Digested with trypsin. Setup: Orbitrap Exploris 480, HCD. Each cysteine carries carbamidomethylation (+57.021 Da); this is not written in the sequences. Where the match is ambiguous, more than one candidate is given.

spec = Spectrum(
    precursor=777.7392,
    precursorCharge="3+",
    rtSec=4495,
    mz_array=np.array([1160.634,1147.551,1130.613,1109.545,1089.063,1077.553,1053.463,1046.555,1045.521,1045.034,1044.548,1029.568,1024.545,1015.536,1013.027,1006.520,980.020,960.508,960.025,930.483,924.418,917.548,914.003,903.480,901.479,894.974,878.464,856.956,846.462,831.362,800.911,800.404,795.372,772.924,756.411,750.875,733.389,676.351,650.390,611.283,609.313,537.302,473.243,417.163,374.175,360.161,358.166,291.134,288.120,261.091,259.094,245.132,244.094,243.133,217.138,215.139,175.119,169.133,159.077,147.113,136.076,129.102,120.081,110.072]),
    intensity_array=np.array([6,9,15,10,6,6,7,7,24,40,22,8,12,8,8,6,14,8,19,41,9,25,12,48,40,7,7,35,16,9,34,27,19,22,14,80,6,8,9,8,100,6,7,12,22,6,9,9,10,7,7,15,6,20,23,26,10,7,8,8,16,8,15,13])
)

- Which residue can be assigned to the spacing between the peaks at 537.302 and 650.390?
  The observed gap, 113.088, agrees with the residue mass of leucine or isoleucine (L/I), 113.084.

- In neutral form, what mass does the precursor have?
  (m/z − 1.00728) × 3 = 2330.196 Da.

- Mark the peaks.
  y1 +K at 147.113, y4 +YNL at 537.302, y5 +L at 650.390, y8 +PAV at 917.548, y10 +NE at 1160.634, y13++ +THL at 756.411, y15++ +ML at 878.464, y16++ +A at 914.003, y18++ +DM[Oxidation] at 1045.034, y19++ +E at 1109.545, b2 +IE at 243.133, b3 +D at 358.166, y1-H2O at 129.102, y9-NH3 at 1029.568, y18-CH4SO++ at 1013.027, y19-CH4SO++ at 1077.553, a2 at 215.139, imm(H) at 110.072, imm(Y) at 136.076

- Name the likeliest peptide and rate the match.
  IEDM[Oxidation]AMLTHLNEPAVLYNLK (probable)

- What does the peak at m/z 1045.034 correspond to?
  The ion observed at m/z 1045.034 is y18++. It represents the last 18 residues (DMAMLTHLNEPAVLYNLK), charge 2+.

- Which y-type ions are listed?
  y1, y4, y5, y8, y10, y13, y15, y16, y18 and y19.